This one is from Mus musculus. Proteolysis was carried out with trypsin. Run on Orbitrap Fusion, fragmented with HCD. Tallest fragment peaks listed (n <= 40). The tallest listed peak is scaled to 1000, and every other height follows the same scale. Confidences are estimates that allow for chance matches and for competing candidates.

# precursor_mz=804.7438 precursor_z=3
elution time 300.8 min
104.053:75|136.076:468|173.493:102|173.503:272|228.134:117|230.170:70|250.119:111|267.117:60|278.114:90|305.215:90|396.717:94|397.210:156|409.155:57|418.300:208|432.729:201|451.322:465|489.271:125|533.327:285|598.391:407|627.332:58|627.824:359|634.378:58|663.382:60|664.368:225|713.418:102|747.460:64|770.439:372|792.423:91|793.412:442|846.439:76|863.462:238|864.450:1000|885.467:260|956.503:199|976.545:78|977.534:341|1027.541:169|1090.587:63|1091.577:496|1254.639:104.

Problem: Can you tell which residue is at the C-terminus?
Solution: That is lysine (K).

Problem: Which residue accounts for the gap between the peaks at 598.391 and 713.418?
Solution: Gap: 115.027 | Match: aspartate (D) | Residue mass: 115.027

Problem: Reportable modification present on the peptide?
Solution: Yes. Modification entry: a TMTpro tag on the N-terminus, deamidation on N2 and a TMTpro tag on K16.

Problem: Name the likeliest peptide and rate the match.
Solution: (+304.21)-LN(+0.98)MEAINYMAADGDFK(+304.21)
Estimated confidence: secure

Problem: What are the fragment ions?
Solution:
104.05 → immonium M
136.08 → immonium Y
228.13 → internal IN
250.12 → internal NY-CO
278.11 → internal NY
305.22 → intact tag
409.16 → internal NYM
418.30 → b1
451.32 → y1
533.33 → b2
598.39 → y2
664.37 → b3
713.42 → y3
770.44 → y4
793.41 → b4
846.44 → b5-H2O
864.45 → b5
885.47 → y5
956.50 → y6
977.53 → b6
1027.54 → y7
1091.58 → b7
1254.64 → b8

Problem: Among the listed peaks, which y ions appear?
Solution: y1, y2, y3, y4, y5, y6 and y7.